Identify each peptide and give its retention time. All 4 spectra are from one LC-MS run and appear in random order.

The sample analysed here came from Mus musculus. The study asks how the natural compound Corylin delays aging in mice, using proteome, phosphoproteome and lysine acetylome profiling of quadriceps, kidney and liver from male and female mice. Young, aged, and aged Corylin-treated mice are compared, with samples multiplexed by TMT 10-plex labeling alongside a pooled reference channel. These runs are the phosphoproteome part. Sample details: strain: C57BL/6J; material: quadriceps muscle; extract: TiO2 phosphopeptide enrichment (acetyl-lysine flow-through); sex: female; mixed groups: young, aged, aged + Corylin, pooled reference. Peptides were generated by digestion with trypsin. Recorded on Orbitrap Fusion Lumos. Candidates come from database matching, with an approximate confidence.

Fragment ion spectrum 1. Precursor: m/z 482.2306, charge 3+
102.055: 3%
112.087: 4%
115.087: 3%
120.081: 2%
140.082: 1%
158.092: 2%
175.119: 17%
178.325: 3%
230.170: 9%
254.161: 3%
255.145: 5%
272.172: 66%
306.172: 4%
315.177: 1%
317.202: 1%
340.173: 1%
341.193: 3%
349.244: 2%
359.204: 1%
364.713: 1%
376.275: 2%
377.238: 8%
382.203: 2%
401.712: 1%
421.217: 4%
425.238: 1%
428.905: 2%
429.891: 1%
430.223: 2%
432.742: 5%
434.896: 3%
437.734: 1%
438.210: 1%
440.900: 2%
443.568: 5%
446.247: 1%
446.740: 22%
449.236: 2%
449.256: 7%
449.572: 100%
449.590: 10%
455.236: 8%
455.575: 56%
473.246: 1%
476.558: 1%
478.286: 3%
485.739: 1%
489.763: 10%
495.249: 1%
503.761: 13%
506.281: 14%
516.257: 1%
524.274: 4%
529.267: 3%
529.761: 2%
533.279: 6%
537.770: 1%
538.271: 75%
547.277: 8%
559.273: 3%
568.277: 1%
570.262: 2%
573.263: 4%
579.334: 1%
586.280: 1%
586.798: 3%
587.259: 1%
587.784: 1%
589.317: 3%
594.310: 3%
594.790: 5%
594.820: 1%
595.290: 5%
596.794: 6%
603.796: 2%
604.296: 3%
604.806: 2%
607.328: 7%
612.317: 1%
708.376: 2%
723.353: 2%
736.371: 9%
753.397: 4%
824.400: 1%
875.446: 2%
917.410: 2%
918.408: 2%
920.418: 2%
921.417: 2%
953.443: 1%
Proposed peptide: [+229.1629]-FETERNS[+79.9663]PR (0.99)
Annotation:
102.055 imm(E)
112.087 imm(R-NH3)
120.081 imm(F)
158.092 y(1)-NH3
175.119 y(1)
230.170 cleaved tag
254.161 y(2)-H2O
255.145 y(2)-NH3
272.172 y(2)
306.172 y(5)-H3PO4(2+)
341.193 y(3)-H3PO4
349.244 a(1)
377.238 b(1)
421.217 y(7)-H3PO4(2+)
437.734 b(5)-H2O(2+)
446.740 b(5)(2+)
449.572 precursor-H3PO4(3+)
455.236 y(4)-H3PO4
476.558 precursor-NH3(3+)
478.286 a(2)
485.739 y(8)-H3PO4(2+)
495.249 b(6)-NH3(2+)
503.761 b(6)(2+)
506.281 b(2)
538.271 b(7)-H3PO4(2+)
579.334 a(3)
586.798 b(8)-H3PO4(2+)
587.259 b(7)(2+)
589.317 b(3)-H2O
607.328 b(3)
708.376 a(4)
736.371 b(4)
875.446 b(5)-NH3
Eluted at 24.0 min

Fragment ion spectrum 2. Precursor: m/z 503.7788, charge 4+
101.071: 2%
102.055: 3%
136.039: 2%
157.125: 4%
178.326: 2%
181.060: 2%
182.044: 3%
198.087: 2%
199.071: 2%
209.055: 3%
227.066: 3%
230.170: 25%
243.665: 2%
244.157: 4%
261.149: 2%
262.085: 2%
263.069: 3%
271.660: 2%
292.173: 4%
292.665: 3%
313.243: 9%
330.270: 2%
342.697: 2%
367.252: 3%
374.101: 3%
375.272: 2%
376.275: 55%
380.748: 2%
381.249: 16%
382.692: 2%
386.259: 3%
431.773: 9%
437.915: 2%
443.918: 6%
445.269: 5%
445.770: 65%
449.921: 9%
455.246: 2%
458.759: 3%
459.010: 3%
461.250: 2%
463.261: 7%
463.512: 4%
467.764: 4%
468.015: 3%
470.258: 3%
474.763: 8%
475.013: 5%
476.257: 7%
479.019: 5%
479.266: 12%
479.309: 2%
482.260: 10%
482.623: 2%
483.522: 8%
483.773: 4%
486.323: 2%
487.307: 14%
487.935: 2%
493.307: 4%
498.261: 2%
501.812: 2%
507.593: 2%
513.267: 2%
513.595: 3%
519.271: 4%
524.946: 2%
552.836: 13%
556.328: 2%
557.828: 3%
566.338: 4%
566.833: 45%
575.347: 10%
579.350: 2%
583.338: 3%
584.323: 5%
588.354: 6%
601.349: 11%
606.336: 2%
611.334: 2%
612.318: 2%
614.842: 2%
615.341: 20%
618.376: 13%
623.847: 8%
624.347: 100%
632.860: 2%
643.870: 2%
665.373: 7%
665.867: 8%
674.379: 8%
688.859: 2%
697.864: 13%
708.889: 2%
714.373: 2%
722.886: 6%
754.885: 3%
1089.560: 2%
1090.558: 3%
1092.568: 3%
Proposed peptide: [+229.1629]-SSK[+229.1629]ELEDM[+15.9949]NQK[+229.1629] (0.98)
Annotation:
101.071 imm(Q)
102.055 imm(E)
230.170 cleaved tag
244.157 y(2)-NH3(2+)
262.085 M[+15.9949]N internal
263.069 DM[+15.9949] internal
376.275 y(1)
381.249 b(3)(2+)
445.770 b(4)(2+)
486.323 y(2)-H2O
487.307 y(2)-NH3
493.307 b(5)-H2O(2+)
557.828 b(6)-H2O(2+)
566.833 b(6)(2+)
601.349 y(3)-NH3
615.341 b(7)-H2O(2+)
618.376 y(3)
624.347 b(7)(2+)
688.859 b(8)-H2O(2+)
697.864 b(8)(2+)
754.885 b(9)(2+)
Eluted at 26.4 min

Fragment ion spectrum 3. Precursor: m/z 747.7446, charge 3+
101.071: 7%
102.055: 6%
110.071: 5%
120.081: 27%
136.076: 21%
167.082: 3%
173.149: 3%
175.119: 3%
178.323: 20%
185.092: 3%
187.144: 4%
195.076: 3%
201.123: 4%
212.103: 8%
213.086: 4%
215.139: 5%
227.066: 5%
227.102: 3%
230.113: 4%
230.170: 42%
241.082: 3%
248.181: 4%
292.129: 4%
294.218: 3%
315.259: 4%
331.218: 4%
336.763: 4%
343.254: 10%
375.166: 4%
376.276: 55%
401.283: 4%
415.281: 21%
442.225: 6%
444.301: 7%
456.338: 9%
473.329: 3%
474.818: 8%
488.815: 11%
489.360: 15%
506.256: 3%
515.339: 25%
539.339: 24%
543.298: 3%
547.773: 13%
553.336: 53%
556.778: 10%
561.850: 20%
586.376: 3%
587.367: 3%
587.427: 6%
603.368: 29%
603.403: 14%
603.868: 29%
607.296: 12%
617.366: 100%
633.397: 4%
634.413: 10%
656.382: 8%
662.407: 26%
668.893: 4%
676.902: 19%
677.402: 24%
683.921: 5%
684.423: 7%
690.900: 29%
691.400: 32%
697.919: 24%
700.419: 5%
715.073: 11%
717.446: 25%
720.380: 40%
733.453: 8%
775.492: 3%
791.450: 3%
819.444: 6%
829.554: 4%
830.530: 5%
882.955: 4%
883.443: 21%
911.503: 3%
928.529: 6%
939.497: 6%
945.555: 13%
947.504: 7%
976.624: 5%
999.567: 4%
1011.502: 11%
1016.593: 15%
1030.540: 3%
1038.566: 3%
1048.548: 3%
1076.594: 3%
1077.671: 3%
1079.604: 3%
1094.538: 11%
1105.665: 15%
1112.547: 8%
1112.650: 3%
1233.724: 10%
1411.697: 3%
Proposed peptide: [+229.1629]-M[+15.9949]TELYQTLADLNNIK[+229.1629] (0.99)
Annotation:
101.071 imm(Q)
102.055 imm(E)
136.076 imm(Y)
230.170 cleaved tag
376.276 y(1)
489.360 y(2)
543.298 b(3)-CH4SO
586.376 y(3)-NH3
603.403 y(3)
607.296 b(3)
656.382 b(4)-CH4SO
700.419 y(4)-NH3
717.446 y(4)
720.380 b(4)
819.444 b(5)-CH4SO
830.530 y(5)
883.443 b(5)
928.529 y(6)-NH3
945.555 y(6)
947.504 b(6)-CH4SO
999.567 y(7)-NH3
1011.502 b(6)
1016.593 y(7)
1048.548 b(7)-CH4SO
1094.538 b(7)-H2O
1112.547 b(7)
1112.650 y(8)-NH3
1411.697 b(10)
Eluted at 76.0 min

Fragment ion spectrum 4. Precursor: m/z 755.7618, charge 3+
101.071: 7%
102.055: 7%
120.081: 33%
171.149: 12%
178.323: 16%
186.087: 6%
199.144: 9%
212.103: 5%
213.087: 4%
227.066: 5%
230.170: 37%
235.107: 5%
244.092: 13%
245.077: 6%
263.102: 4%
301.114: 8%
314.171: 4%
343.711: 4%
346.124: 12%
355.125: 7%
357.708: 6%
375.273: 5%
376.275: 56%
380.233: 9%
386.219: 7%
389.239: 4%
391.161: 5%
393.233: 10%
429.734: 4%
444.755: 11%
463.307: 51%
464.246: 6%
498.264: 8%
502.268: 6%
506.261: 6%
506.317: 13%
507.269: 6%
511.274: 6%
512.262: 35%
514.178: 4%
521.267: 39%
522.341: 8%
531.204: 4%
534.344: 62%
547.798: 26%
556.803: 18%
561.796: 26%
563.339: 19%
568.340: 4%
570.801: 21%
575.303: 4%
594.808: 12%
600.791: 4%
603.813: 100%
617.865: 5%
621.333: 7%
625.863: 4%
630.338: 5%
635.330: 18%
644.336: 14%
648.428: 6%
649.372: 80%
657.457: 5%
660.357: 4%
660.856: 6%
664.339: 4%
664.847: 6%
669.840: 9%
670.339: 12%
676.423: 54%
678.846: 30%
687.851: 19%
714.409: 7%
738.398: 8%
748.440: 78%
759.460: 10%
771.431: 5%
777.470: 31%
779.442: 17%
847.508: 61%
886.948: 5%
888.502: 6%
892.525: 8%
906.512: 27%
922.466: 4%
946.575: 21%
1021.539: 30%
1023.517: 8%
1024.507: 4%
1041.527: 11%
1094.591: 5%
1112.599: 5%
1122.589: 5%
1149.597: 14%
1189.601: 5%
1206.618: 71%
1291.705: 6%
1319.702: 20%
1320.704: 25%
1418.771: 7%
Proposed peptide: [+229.1629]-YLGLTEDQGLVVVDASK[+229.1629] (0.99)
Annotation:
101.071 imm(Q)
102.055 imm(E)
171.149 VV-CO internal
186.087 QG internal
199.144 VV internal
227.066 ED-H2O internal
230.170 cleaved tag
244.092 DQ internal
245.077 ED internal
301.114 DQG internal
314.171 VVD internal
346.124 TED internal
376.275 y(1)
393.233 b(1)
463.307 y(2)
506.317 b(2)
534.344 y(3)
563.339 b(3)
648.428 a(4)
649.372 y(4)
676.423 b(4)
748.440 y(5)
759.460 b(5)-H2O
777.470 b(5)
847.508 y(6)
888.502 b(6)-H2O
906.512 b(6)
946.575 y(7)
1021.539 b(7)
1149.597 b(8)
1189.601 b(9)-NH3
1206.618 b(9)
1291.705 a(10)
1319.702 b(10)
1320.704 b(10) iso1
1418.771 b(11)
Eluted at 69.1 min